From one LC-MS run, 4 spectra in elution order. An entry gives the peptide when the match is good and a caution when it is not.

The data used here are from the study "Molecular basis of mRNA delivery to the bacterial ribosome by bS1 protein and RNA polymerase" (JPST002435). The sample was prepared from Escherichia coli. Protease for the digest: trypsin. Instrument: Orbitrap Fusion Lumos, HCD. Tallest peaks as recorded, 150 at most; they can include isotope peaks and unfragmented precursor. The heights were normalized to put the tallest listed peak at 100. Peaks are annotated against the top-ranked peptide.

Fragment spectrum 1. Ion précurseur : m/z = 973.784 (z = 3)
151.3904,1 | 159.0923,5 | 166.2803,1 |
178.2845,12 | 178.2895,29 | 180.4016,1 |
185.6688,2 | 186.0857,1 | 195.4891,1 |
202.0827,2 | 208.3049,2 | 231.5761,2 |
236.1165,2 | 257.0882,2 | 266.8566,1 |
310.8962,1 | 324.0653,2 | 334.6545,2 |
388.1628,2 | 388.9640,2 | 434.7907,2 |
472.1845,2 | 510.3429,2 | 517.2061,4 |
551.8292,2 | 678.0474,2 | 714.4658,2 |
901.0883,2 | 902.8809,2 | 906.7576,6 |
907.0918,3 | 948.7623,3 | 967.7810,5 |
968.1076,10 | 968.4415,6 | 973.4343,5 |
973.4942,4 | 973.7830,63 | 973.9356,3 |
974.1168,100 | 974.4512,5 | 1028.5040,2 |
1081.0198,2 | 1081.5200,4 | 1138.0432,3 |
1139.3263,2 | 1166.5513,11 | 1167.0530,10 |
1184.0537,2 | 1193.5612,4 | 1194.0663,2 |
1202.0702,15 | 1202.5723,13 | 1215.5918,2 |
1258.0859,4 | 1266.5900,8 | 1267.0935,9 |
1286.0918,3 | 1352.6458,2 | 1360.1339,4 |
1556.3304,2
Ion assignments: 974.1168 is prec^3+ isotope | 973.7830 is prec^3+ | 1202.0702 is y21^2+ | 1202.5723 is y21^2+ isotope | 1166.5513 is y20^2+ | 968.1076 is prec-17^3+ | 1167.0530 is y20^2+ isotope | 1267.0935 is y22^2+ isotope | 1266.5900 is y22^2+ | 968.4415 is prec-17^3+ isotope | 906.7576 is y23^3+ | 974.4512 is prec^3+ 2nd isotope | 967.7810 is prec-18^3+ | 159.0923 is imm W | 1081.5200 is y18^2+ isotope | 517.2061 is b4 | 1258.0859 is y22-17^2+ | 1193.5612 is y21-17^2+ | 907.0918 is y23^3+ isotope | 1138.0432 is y19^2+ | 1194.0663 is y21-17^2+ isotope | 388.1628 is b3 | 1215.5918 is y10 | 1081.0198 is y18^2+ | 202.0827 is b2 | 1352.6458 is y11
Top candidate: SNWEAGNTFTC(cam)SVLHEGLHNHHTE(me)K
Reliability: speculative, 20%
Other candidates: SNWEAGNTFTC(cam)SVLHE(me)GLHNHHTEK [speculative, 15%]
The site of the modification is ambiguous.
Precursor neutral mass: 2918.330 Da

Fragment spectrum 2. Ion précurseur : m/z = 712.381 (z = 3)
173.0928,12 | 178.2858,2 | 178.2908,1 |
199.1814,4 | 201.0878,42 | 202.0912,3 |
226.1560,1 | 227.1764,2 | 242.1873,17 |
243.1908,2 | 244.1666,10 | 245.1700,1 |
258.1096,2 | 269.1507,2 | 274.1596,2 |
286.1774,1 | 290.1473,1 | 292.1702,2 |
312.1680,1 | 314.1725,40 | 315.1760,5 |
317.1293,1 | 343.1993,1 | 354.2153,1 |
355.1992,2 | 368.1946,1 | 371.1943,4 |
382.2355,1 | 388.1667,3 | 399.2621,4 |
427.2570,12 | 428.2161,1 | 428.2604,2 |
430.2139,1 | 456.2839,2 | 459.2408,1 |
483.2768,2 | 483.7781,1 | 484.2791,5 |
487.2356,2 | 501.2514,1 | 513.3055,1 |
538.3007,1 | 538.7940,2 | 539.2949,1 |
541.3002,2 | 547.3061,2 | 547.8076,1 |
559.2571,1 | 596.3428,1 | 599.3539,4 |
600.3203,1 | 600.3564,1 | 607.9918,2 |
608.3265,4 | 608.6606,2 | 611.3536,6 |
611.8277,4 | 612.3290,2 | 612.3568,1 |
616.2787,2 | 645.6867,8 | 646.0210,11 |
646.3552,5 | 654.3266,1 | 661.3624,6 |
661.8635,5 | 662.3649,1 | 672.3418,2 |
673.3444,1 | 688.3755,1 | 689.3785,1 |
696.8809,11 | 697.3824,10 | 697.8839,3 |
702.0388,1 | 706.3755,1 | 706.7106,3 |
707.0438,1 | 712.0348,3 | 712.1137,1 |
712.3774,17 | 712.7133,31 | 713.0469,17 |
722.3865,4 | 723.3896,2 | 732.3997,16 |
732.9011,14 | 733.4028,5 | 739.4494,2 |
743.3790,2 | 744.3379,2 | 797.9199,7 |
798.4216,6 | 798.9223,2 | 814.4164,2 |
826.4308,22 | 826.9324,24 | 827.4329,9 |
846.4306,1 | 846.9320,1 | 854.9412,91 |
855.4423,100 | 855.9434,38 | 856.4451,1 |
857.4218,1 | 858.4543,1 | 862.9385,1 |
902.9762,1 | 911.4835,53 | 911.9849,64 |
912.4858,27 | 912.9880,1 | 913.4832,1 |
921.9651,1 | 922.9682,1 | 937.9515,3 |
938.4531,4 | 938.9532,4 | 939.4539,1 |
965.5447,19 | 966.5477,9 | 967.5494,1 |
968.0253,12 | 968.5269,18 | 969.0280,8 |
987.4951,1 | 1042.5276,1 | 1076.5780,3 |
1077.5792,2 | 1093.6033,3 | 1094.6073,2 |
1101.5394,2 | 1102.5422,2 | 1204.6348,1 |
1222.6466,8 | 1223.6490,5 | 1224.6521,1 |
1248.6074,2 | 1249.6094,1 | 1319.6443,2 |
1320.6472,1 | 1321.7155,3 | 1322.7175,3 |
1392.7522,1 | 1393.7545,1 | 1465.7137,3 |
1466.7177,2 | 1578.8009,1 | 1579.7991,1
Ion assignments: 855.4423 is y17^2+ isotope | 854.9412 is y17^2+ | 911.9849 is y18^2+ isotope | 911.4835 is y18^2+ | 201.0878 is b2 | 314.1725 is b3 | 855.9434 is y17^2+ 2nd isotope | 712.7133 is prec^3+ isotope | 912.4858 is y18^2+ 2nd isotope | 826.9324 is y16^2+ isotope | 826.4308 is y16^2+ | 965.5447 is y9 | 968.5269 is y19^2+ isotope | 712.3774 is prec^3+ | 713.0469 is prec^3+ 2nd isotope | 732.3997 is y14^2+ | 732.9011 is y14^2+ isotope | 427.2570 is b4 | 968.0253 is y19^2+ | 173.0928 is a2 | 696.8809 is y13^2+ | 646.0210 is y19^3+ isotope | 697.3824 is y13^2+ isotope | 244.1666 is y2 | 966.5477 is y9 isotope | 827.4329 is y16^2+ 2nd isotope | 969.0280 is y19^2+ 2nd isotope | 1222.6466 is y11 | 645.6867 is y19^3+ | 797.9199 is y15^2+ | 661.3624 is y12^2+ | 798.4216 is y15^2+ isotope | 611.3536 is y6 | 1223.6490 is y11 isotope | 315.1760 is b3 isotope | 646.3552 is y19^3+ 2nd isotope | 661.8635 is y12^2+ isotope | 733.4028 is y14^2+ 2nd isotope | 484.2791 is b5 | 611.8277 is y11^2+ | 371.1943 is AAVE internal | 199.1814 is IL-28 internal | 608.3265 is y18^3+ isotope | 399.2621 is a4 | 1321.7155 is y12 | 1093.6033 is y10 | 706.7106 is prec-17^3+ | 202.0912 is b2 isotope | 697.8839 is y13^2+ 2nd isotope | 1322.7175 is y12 isotope | 1076.5780 is y10-17 | 227.1764 is IL internal | 672.3418 is b7 | 743.3790 is b8 | 483.2768 is y9^2+ | 612.3290 is y11^2+ isotope | 456.2839 is a5 | 428.2604 is b4 isotope | 607.9918 is y18^3+ | 739.4494 is y7 | 798.9223 is y15^2+ 2nd isotope | 355.1992 is y3-17 | 608.6606 is y18^3+ 2nd isotope | 547.3061 is y10^2+ | 538.7940 is y10-17^2+ | 1094.6073 is y10 isotope | 541.3002 is b6 | 258.1096 is EQ internal | 814.4164 is b9 | 1077.5792 is y10-17 isotope | 317.1293 is GGMA internal | 1392.7522 is y13 | 654.3266 is b7-18 | 612.3568 is y6 isotope | 547.8076 is y10^2+ isotope | 706.3755 is prec-18^3+ | 286.1774 is a3 | 967.5494 is y9 2nd isotope | 354.2153 is y3-18 | 1393.7545 is y13 isotope | 662.3649 is y12^2+ 2nd isotope | 1224.6521 is y11 2nd isotope | 226.1560 is y2-18 | 513.3055 is a6 | 846.4306 is y17-17^2+ | 707.0438 is prec-17^3+ isotope | 1204.6348 is y11-18 | 245.1700 is y2 isotope | 538.3007 is y10-18^2+ | 539.2949 is y10-17^2+ isotope | 673.3444 is b7 isotope | 368.1946 is PAAQ internal | 902.9762 is y18-17^2+ | 856.4451 is y17^2+ 3rd isotope | 428.2161 is AVEQ internal | 1042.5276 is b11 | 483.7781 is y9^2+ isotope | 846.9320 is y17-17^2+ isotope | 912.9880 is y18^2+ 3rd isotope
Top candidate: GE(me)ILGGMAAVEQPEKPAAQPK
Reliability: good, 90%
Other candidates: none
Cleavages seen: 14 of 20 | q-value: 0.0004 | Precursor neutral mass: 2134.121 Da

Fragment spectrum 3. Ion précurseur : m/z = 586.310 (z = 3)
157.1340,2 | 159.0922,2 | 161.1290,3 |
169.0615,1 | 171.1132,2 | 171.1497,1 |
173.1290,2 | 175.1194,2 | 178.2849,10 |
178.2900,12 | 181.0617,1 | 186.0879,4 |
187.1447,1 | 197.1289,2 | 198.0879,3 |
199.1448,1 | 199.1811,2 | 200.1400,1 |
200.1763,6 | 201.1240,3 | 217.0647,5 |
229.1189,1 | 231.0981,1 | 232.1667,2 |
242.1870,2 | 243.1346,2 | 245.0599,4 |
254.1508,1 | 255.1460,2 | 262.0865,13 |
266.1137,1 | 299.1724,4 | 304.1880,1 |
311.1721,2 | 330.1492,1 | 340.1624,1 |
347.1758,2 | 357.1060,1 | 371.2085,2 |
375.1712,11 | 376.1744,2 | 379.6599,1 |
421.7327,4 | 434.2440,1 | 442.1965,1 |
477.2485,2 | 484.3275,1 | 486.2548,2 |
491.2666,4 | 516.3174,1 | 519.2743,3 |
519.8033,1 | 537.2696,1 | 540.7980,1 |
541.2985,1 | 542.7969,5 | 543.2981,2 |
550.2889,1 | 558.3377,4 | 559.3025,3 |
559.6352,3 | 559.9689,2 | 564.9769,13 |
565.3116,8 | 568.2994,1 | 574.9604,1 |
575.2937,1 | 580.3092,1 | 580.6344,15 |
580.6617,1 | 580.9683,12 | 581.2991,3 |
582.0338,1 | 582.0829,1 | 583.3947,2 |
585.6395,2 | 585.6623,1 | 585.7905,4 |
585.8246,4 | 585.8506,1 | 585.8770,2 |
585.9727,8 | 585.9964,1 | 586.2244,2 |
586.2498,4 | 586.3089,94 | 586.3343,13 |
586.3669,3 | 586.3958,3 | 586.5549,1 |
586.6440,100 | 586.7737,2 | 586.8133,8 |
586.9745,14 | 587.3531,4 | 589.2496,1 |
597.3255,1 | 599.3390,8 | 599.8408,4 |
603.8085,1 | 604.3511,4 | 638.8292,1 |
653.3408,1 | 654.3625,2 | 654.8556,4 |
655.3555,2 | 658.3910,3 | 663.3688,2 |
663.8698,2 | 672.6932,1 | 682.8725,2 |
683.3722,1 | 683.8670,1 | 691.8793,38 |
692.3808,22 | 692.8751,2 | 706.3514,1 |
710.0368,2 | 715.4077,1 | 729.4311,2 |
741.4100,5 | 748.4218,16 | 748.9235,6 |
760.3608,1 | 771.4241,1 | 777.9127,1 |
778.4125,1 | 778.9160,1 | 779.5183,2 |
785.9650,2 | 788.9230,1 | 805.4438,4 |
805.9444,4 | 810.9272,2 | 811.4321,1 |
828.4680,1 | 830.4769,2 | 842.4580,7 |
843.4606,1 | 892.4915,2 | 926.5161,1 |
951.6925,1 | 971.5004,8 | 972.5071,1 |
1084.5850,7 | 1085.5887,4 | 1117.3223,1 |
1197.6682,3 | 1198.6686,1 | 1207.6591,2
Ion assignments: none made
Top candidate: unknown
Precursor neutral mass: 1755.908 Da

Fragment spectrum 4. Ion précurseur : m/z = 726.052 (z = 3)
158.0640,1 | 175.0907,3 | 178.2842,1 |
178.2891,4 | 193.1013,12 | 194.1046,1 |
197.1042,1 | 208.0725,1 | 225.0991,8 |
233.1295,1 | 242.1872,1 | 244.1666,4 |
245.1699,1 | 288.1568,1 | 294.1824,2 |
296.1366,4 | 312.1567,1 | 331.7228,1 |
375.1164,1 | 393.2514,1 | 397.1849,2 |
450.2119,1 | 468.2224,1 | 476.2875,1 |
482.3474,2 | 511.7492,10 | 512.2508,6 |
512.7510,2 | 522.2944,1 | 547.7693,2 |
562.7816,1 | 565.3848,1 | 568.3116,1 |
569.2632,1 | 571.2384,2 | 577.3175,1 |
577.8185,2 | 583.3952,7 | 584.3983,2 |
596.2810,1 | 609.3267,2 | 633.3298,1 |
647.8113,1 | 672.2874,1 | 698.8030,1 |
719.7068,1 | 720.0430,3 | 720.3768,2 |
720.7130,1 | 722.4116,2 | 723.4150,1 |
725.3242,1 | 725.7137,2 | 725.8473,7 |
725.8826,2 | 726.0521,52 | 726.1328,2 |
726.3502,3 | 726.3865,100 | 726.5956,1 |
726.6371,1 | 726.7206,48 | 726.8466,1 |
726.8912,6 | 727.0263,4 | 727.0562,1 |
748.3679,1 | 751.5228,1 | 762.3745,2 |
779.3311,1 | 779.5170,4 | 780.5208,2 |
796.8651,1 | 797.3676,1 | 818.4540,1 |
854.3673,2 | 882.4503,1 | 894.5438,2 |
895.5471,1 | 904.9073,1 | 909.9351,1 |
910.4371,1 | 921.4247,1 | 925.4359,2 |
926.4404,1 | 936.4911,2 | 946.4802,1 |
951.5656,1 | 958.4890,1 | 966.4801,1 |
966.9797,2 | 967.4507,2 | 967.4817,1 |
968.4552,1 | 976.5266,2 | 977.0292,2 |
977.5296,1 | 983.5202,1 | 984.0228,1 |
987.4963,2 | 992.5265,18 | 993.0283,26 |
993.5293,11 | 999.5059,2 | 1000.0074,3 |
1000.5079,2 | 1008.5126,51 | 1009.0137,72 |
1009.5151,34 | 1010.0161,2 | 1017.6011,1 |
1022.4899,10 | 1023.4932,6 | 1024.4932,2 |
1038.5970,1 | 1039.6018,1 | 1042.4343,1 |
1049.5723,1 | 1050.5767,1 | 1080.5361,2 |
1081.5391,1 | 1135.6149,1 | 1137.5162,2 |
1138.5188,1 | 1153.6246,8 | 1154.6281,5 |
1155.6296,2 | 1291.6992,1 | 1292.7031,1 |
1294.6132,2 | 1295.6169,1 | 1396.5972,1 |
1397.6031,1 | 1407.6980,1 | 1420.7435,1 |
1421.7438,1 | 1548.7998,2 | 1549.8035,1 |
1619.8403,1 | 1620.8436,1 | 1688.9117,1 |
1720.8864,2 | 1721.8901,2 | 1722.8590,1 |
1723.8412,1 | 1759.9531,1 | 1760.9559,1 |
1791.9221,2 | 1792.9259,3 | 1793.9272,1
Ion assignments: none made
Top candidate: no reliable match
Precursor neutral mass: 2175.134 Da